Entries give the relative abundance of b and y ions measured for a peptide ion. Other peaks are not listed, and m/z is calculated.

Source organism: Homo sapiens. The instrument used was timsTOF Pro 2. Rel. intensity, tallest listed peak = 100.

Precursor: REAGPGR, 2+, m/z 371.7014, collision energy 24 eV
286.151 99 b2
357.188 17 b3
386.215 44 y4
414.210 14 b4
457.252 14 y5
568.284 100 b6
586.294 16 y6

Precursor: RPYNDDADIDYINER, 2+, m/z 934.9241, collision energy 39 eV
694.352 24 y5
761.321 78 b6
809.379 100 y6
922.463 74 y7
947.385 22 b8

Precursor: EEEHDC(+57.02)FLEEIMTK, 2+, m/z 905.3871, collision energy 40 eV
248.160 40 y2
379.201 90 y3
492.285 56 y4
525.194 37 b4
621.328 100 y5
640.221 60 b5
750.370 38 y6
800.252 47 b6
863.454 48 y7
947.320 26 b7
1060.404 12 b8
1170.553 43 y9
1318.489 26 b10
1431.573 14 b11

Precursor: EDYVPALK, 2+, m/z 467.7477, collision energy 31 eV
260.197 31 y2
331.234 53 y3
428.287 100 y4
527.355 58 y5
690.419 20 y6

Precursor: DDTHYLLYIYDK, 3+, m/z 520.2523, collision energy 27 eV
262.140 50 y2
425.203 77 y3
469.168 54 b4
538.287 62 y4
614.324 45 y9++
632.231 57 b5
664.848 60 y10++
701.350 82 y5
745.315 100 b6
814.435 10 y6
858.399 66 b7
1021.463 11 b8
1090.582 13 y8

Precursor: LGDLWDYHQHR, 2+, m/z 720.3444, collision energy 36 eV
286.140 61 b3
312.178 50 y2
399.224 59 b4
440.236 96 y3
577.295 93 y4
585.303 87 b5
740.359 100 y5
855.386 93 y6
1041.465 57 y7

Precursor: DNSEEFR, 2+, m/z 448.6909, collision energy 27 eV
230.077 16 b2
317.109 10 b3
322.187 65 y2
451.230 100 y3
575.194 9 b5
580.273 34 y4
667.305 74 y5
722.263 9 b6
781.348 19 y6

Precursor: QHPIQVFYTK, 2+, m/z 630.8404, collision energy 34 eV
266.125 59 b2
411.224 7 y3
558.292 100 y4
657.361 14 y5
703.389 8 b6
785.419 22 y6
898.503 15 y7
995.556 33 y8
1013.520 6 b8
1114.568 6 b9

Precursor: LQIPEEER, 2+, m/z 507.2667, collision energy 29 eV
242.150 9 b2
304.162 7 y2
355.234 7 b3
433.204 9 y3
562.247 8 y4
659.299 100 y5
772.384 19 y6
900.442 6 y7

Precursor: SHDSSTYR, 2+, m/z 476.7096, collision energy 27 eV
225.098 43 b2
338.182 32 y2
340.125 97 b3
427.157 28 b4
439.230 19 y3
526.262 9 y4
613.294 69 y5
615.237 17 b6
728.321 100 y6

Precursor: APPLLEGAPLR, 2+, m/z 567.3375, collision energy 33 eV
266.150 38 b3
379.234 69 b4
385.256 35 y3
456.293 20 y4
492.318 49 b5
513.314 43 y5
642.357 100 y6
678.382 17 b7
755.441 74 y7
868.525 70 y8
965.578 65 y9
1062.631 30 y10

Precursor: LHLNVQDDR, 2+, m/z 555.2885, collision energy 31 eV
251.150 67 b2
290.146 55 y2
364.234 46 b3
405.173 20 y3
478.277 28 b4
533.231 24 y4
577.346 23 b5
632.300 30 y5
705.404 20 b6
746.343 100 y6
820.431 38 b7
859.427 57 y7
935.458 15 b8
996.486 13 y8